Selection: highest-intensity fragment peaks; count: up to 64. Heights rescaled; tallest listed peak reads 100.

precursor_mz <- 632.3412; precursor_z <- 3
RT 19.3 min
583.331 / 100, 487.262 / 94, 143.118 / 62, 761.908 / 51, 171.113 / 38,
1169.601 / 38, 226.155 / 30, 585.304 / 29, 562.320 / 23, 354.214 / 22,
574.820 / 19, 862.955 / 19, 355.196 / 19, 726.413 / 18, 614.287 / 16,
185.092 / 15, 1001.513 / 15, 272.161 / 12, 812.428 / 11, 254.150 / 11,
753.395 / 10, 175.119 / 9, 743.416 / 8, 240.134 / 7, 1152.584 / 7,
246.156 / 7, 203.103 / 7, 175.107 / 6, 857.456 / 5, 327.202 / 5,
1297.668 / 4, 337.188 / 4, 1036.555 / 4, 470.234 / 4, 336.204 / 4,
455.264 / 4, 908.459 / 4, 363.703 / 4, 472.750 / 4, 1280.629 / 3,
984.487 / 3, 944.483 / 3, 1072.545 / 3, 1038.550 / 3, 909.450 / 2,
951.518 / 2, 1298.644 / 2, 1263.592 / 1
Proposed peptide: AVTTPKQPAGSNQKPQSR [confident, 99%]
Formula: C79H135N27O27
Error: -0.2 ppm
Cleavages seen: 12 of 17
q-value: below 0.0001
Organism: Mus musculus
Neutral mass: 1894.002 Da
Residues the ladder does not order: A1-V2, P5-K6, Q13-K14, P15-S17
Peak assignments:
m/z 143.118: a2
m/z 171.113: b2
m/z 175.107: int. TT-CO
m/z 175.119: y1
m/z 185.092: int. TT-H2O
m/z 203.103: int. TT
m/z 226.155: int. PK
m/z 254.150: b3-H2O
m/z 272.161: b3
m/z 327.202: int. TPK
m/z 354.214: int. PKQ
m/z 355.196: b4-H2O
m/z 363.703: y6-NH3++
m/z 455.264: int. TPKQ
m/z 470.234: y4-NH3
m/z 472.750: y8++
m/z 487.262: y4
m/z 585.304: y11++
m/z 726.413: b7
m/z 743.416: y6
m/z 761.908: y14++
m/z 812.428: y15++
m/z 857.456: y7
m/z 862.955: y16++
m/z 944.483: y8
m/z 951.518: b10
m/z 984.487: y9-NH3
m/z 1001.513: y9
m/z 1038.550: b11
m/z 1072.545: y10
m/z 1169.601: y11
m/z 1280.629: y12-NH3
m/z 1297.668: y12

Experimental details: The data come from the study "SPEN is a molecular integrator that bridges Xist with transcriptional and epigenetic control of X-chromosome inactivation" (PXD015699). The biological source of the sample is Mus musculus. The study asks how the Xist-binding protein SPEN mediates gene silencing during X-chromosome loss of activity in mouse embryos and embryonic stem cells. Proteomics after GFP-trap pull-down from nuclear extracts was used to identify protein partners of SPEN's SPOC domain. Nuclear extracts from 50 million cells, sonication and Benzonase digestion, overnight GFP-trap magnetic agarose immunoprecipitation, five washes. Sample details: material: nuclear extract; extract: GFP-trap immunoprecipitate. The proteins underwent trypsin digestion. Data were collected with HCD fragmentation on Q Exactive HF-X.